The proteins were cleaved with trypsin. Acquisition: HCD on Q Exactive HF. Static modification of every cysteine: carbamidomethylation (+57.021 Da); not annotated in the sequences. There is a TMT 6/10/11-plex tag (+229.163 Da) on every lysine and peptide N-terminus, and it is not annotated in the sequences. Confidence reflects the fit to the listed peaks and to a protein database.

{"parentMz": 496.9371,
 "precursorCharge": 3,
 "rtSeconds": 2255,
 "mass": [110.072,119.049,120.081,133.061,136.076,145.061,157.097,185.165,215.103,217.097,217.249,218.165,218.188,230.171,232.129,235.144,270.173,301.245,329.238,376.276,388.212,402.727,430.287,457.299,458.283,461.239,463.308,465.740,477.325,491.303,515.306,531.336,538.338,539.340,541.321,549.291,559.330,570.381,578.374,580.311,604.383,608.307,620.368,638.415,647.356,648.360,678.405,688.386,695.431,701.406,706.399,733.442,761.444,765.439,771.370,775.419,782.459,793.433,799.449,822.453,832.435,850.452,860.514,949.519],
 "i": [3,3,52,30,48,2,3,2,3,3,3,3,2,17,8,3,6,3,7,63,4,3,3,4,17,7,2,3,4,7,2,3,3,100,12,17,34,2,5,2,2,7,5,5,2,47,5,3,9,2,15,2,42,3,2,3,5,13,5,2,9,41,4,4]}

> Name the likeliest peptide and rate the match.
ACFYNLDK (high)

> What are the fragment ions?
376.28 is y1; 491.30 is y2; 604.38 is y3; 461.24 is b2; 608.31 is b3; 771.37 is b4; 701.41 is y4-NH3; 580.31 is a3; 120.08 is imm(F); 136.08 is imm(Y); 230.17 is intact tag
Probable co-eluting peptide: VETFSGVYK [z=3] - 458.28 is b2; 539.34 is y2; 559.33 is b3; 695.43 is y4; 706.40 is b4; 782.46 is y5; 793.43 is b5; 850.45 is b6; 949.52 is b7